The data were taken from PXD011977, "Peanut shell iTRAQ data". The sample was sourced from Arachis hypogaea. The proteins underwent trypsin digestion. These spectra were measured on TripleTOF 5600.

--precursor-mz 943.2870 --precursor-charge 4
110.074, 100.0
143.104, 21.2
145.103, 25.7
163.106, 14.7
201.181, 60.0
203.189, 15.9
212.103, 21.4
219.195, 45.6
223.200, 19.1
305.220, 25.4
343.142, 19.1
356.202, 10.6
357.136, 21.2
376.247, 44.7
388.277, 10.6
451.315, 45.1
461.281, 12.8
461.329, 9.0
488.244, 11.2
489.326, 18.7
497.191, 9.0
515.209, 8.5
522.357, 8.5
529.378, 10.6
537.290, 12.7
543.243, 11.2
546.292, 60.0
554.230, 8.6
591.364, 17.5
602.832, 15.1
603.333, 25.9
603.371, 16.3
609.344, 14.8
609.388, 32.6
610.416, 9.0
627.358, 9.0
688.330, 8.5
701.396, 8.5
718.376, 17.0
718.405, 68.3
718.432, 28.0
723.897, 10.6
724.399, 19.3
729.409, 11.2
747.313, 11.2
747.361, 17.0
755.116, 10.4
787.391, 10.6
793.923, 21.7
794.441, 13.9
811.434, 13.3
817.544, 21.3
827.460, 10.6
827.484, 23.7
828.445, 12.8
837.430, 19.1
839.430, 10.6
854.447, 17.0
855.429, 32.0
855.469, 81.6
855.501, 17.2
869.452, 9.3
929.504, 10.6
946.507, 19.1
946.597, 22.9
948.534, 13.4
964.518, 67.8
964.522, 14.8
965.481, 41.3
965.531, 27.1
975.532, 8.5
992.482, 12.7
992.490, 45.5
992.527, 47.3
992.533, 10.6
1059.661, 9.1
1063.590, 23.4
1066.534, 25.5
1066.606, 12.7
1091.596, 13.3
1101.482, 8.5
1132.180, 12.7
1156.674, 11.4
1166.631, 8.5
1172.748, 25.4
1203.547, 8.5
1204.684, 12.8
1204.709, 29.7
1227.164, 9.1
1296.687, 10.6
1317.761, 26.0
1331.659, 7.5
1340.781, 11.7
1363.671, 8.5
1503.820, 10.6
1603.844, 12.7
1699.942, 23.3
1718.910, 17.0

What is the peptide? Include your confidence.
- [iTRAQ8plex]-ALNDHHVLLEGTLLK[iTRAQ8plex]PNMVTPGSDSAK[iTRAQ8plex] - very strong

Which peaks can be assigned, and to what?
immonium H = 110.074; PNM internal = 343.142; b1 = 376.247; y1 = 451.315; b6-NH3^2 = 488.244; b2 = 489.326; PGSDSA internal = 515.209; y2 = 522.357; b7-H2O^2 = 537.290; b7^2 = 546.292; b8^2 = 602.832; b3 = 603.371; y3 = 609.388; b4 = 718.405; b10^2 = 723.897; b15^3 = 755.116; b12-H2O^2 = 793.923; b12-NH3^2 = 794.441; y5 = 811.434; b5 = 855.469; a6 = 964.522; y7 = 965.531; b6 = 992.527; a7 = 1063.590; b7 = 1091.596; b15^2 = 1132.180; b8 = 1204.684; y18^2 = 1227.164; y10 = 1296.687; b9 = 1317.761; b11 = 1503.820; b13-H2O = 1699.942